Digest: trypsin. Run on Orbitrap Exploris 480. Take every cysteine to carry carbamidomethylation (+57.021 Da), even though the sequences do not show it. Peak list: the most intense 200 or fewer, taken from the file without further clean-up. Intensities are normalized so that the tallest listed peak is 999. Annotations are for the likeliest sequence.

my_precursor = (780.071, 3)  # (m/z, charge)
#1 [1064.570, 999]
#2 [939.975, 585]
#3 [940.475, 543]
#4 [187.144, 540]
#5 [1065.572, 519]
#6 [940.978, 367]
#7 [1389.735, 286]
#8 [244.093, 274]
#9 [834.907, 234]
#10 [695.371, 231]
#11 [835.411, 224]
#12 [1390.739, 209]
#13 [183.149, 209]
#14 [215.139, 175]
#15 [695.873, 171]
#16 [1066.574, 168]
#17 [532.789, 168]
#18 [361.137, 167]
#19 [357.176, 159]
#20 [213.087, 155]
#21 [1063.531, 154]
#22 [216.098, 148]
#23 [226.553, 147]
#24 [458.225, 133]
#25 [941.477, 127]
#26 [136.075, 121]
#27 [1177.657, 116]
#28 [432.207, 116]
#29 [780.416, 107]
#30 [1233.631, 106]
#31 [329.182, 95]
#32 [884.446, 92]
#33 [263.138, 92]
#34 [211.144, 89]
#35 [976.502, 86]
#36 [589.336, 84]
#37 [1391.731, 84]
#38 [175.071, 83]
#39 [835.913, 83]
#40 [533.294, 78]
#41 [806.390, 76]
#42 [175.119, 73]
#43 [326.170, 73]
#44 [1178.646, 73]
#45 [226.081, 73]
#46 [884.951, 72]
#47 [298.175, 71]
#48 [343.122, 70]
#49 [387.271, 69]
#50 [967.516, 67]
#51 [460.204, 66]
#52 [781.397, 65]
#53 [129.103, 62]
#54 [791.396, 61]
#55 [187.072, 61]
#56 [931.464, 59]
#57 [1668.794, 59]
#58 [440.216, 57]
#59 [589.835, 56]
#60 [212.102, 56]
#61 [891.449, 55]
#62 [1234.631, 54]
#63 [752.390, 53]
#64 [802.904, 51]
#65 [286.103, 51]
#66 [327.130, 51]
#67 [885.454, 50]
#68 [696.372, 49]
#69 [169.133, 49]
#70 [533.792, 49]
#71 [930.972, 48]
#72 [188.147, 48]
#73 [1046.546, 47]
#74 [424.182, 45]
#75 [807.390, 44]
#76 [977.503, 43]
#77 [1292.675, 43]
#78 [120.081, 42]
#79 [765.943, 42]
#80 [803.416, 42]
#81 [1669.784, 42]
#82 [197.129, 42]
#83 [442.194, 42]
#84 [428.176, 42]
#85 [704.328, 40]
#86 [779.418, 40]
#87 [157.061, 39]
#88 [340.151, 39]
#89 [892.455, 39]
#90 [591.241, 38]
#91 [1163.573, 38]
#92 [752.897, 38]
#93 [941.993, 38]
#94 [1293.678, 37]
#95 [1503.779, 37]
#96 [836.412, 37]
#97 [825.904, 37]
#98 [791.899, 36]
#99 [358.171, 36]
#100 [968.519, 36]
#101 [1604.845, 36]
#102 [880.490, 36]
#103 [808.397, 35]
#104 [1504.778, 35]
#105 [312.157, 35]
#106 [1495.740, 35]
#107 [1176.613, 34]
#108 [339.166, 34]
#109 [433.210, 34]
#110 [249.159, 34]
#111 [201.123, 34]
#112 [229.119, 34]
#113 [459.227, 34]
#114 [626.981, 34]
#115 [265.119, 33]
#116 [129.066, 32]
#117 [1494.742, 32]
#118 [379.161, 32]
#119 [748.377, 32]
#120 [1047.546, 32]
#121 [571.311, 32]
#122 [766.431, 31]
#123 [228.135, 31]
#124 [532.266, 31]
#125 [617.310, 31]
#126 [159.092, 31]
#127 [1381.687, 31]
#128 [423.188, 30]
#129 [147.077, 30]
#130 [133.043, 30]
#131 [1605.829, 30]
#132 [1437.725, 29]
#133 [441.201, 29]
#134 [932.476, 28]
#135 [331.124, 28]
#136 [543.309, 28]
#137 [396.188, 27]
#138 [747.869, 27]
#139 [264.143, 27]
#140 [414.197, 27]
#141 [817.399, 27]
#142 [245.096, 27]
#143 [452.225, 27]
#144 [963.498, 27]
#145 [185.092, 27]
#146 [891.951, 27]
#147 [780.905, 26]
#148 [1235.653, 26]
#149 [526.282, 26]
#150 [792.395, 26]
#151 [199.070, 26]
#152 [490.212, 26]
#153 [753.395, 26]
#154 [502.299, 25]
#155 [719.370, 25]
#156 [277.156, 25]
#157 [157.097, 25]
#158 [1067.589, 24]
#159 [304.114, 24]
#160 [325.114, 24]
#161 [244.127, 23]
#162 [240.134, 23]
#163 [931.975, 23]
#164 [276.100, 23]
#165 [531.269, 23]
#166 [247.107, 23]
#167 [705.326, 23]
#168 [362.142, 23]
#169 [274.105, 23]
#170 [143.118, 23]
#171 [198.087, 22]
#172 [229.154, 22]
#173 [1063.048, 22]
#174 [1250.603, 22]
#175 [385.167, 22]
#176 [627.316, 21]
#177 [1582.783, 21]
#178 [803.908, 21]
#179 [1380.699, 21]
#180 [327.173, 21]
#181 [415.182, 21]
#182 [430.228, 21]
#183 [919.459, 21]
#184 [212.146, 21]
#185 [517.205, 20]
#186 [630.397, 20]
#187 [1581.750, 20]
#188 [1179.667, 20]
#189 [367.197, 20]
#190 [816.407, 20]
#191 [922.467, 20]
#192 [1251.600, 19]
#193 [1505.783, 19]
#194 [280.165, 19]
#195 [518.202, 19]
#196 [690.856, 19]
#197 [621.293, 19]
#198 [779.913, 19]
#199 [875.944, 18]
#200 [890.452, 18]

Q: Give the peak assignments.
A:
mz,ion
175.119,y1+ +R
387.271,y3+ +VI
502.299,y4+ +D
630.397,y5+ +K
880.490,y7+ +SY
967.516,y8+ +S
1064.570,y9+ +P
532.789,y9++
1177.657,y10+ +I
589.336,y10++
1292.675,y11+ +D
1389.735,y12+ +P
695.371,y12++
1503.779,y13+ +N
752.390,y13++
884.446,y15++ +YT
215.139,b2+ +TL
329.182,b3+ +N
458.225,b4+ +E
571.311,b5+ +I
875.944,y15-NH3++
197.129,b2-H2O+
312.157,b3-NH3+
440.216,b4-H2O+
441.201,b4-NH3+
817.399,b7-H2O+
187.144,a2+
430.228,a4+
543.309,a5+
147.077,SS-CO internal
157.061,SS-H2O internal
157.097,PS-CO internal
175.071,SS internal
183.149,IP-CO internal
185.092,PS internal
198.087,TN-H2O internal
201.123,DI-CO internal
211.144,IP internal
212.102,NP internal
213.087,PD internal
216.098,TN internal
226.081,NE-H2O internal
228.135,LN internal
229.119,DI internal
244.093,NE internal
244.127,KD internal
247.107,YT-H2O internal
249.159,IY-CO internal
265.119,YT internal
277.156,IY internal
280.165,IPS-H2O internal
298.175,IPS internal
326.170,PDI internal
327.130,NPD internal
339.166,LNE-H2O internal
357.176,LNE internal
379.161,YTN internal
428.176,TNPD internal
136.075,imm Y
188.147,a2+ isotope
212.146,IP internal isotope
245.096,NE internal isotope
327.173,PDI internal isotope
459.227,b4+ isotope
533.294,y9++ isotope
533.792,y9++ 2nd isotope
589.835,y10++ isotope
695.873,y12++ isotope
696.372,y12++ 2nd isotope
752.897,y13++ isotope
753.395,y13++ 2nd isotope
884.951,y15++ isotope
885.454,y15++ 2nd isotope
968.519,y8+ isotope
1065.572,y9+ isotope
1066.574,y9+ 2nd isotope
1293.678,y11+ isotope
1390.739,y12+ isotope
1391.731,y12+ 2nd isotope
1504.778,y13+ isotope
1505.783,y13+ 2nd isotope

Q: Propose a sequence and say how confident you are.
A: TLNEIYTNPDIPSSYKDVIR
Assignment confidence: 99%

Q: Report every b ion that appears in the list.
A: b2, b3, b4 and b5.

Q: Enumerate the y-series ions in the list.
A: y1, y3, y4, y5, y7, y8, y9, y10, y11, y12, y13 and y15.